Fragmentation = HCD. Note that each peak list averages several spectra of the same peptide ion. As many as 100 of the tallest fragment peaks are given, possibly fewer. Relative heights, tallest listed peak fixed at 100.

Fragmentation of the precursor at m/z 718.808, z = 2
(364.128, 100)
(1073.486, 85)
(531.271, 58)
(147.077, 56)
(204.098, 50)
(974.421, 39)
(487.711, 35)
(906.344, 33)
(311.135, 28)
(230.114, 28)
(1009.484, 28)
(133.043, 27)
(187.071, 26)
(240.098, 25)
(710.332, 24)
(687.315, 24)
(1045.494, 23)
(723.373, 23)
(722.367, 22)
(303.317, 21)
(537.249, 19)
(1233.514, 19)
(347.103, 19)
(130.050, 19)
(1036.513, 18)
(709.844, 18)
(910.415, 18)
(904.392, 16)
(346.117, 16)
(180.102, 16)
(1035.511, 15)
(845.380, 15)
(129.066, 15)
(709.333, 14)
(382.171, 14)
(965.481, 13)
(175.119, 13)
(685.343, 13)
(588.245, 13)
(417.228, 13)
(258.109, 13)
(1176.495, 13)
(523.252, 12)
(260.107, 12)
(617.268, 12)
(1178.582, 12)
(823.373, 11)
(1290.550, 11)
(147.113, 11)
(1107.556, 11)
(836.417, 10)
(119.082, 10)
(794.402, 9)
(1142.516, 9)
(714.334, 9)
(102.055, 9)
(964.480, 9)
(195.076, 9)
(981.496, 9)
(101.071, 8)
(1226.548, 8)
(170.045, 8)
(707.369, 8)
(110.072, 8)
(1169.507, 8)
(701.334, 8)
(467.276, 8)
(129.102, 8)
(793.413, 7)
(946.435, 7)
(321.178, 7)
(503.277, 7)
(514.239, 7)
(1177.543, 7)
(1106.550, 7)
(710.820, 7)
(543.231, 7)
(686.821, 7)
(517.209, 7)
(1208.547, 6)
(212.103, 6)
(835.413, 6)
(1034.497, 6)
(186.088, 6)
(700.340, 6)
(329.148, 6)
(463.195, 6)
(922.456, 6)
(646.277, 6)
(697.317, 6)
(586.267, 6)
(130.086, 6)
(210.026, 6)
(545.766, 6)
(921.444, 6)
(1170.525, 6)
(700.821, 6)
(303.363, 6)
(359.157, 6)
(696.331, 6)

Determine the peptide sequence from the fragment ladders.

The precursor at m/z 718.808, charge 2+, has a neutral mass of 1435.601 Da.

y series, C-terminal end first, starting from the mass of water plus a proton (19.018):
y1 147.077: +128.059 = Q
y2 204.098: +57.021 = G
y? 364.128: +160.030 = possibly C + G
y? 463.195: +99.067 = V
y? 906.344: +443.149 = an unresolved gap
y? 1176.495: +270.151 = possibly N + R
From the last y ion to the whole peptide (MH+): 260.11 = possibly L/I + M(+15.99), or P + Y

b series, N-terminal end first, starting from the mass of a proton (1.007):
b? 417.228: +416.221 = an unresolved gap
b? 531.271: +114.043 = N
b? 685.343: +154.072 = possibly G + P
b? 845.380: +160.037 = possibly C + G
b? 974.421: +129.041 = E
b? 1073.486: +99.065 = V
b? 1233.514: +160.028 = possibly C + G
b? 1290.550: +57.036 = G
(MH+ - H2O) less the final b ion: 128.05 = Q

Between the cleavages of b 417.228 and y 1176.495, by the precursor mass: 156.11 = R

These singly charged ions give only part of the sequence: <gap 260.11>RN<gap 154.072><gap 160.037>EV<gap 160.028>GQ.

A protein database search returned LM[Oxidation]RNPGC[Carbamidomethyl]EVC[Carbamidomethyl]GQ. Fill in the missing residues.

Gap 260.11 -> LM[Oxidation] (260.119)
Gap 154.072 -> PG (154.074)
Gap 160.037 -> C[Carbamidomethyl] (160.031)
Gap 160.028 -> C[Carbamidomethyl] (160.031)
Its calculated mass is 1435.601 Da, and the precursor gives 1435.601.

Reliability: 99%
Peak identities:
imm(Q) 101.071
imm(E) 102.055
y1-H2O 129.066
y1-NH3 130.050
imm(C(cam)) 133.043
y1 147.077
y2-H2O 186.088
y2-NH3 187.071
y2 204.098
NP internal 212.103
VC[Carbamidomethyl] internal 260.107
y3-H2O 346.117
y3-NH3 347.103
y3 364.128
b3 417.228
y4 463.195
b4-CH4SO 467.276
b8++ 487.711
a4 503.277
b4-NH3 514.239
b4 531.271
b9++ 537.249
PGC[Carbamidomethyl]EV internal 543.231
b10++ 617.268
b6 685.343
b7 845.380
y8 906.344
b8-CH4SO 910.415
a8 946.435
b8 974.421
b9-CH4SO 1009.484
a9 1045.494
b9 1073.486
b10-CH4SO 1169.507
b10-CH4SO isotope 1170.525
y10 1176.495
b11-CH4SO 1226.548
b10 1233.514
b11 1290.550